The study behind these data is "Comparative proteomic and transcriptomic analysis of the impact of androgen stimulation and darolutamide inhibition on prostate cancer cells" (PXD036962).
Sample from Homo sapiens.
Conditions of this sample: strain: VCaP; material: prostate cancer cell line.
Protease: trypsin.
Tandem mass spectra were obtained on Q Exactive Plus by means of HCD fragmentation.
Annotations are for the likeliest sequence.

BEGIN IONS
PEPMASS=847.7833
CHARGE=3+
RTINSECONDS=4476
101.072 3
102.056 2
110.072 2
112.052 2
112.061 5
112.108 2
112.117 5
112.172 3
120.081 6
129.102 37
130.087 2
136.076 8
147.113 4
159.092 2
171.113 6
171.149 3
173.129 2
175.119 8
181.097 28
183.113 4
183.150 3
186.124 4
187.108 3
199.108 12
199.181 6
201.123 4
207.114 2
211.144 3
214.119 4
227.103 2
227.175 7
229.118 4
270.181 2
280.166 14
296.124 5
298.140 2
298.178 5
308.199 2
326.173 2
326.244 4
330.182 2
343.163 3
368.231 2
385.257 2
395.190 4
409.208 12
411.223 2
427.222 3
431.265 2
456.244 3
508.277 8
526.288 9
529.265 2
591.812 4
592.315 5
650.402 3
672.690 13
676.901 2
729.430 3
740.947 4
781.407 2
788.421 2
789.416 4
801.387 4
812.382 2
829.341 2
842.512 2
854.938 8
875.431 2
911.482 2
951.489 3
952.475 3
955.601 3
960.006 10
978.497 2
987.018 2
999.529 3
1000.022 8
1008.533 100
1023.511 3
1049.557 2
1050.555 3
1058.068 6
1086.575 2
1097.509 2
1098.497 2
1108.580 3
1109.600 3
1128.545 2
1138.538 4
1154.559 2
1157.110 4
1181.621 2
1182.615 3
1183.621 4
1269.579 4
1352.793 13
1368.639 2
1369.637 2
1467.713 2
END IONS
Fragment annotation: 101.072 imm. Q | 102.056 imm. E | 120.081 imm. F | 136.076 imm. Y | 171.113 int PT-CO | 175.119 y1 | 181.097 int PT-H2O | 183.150 int PL-CO | 199.108 int PT | 201.123 a2 | 211.144 int PL | 229.118 b2 | 298.178 a3 | 308.199 int PPL | 326.173 b3 | 368.231 y3-NH3 | 385.257 y3 | 409.208 b4-H2O | 427.222 b4 | 508.277 b5-H2O | 526.288 b5 | 788.421 y7 | 854.938 y14(2+) | 911.482 y15(2+) | 951.489 y8 | 960.006 y16(2+) | 999.529 y17-H2O(2+) | 1000.022 y17-NH3(2+) | 1008.533 y17(2+) | 1049.557 y18-NH3(2+) | 1050.555 y9 | 1058.068 y18(2+) | 1108.580 y19(2+) | 1157.110 y20(2+)
Assignment: LDPTVPPLPFREEVYTSSQPLR, firm
Theoretical neutral mass: 2540.3275 Da
Explained intensity: 53%
Bonds covered: 12 of 21
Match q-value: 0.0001
Observed mass: 2540.328 Da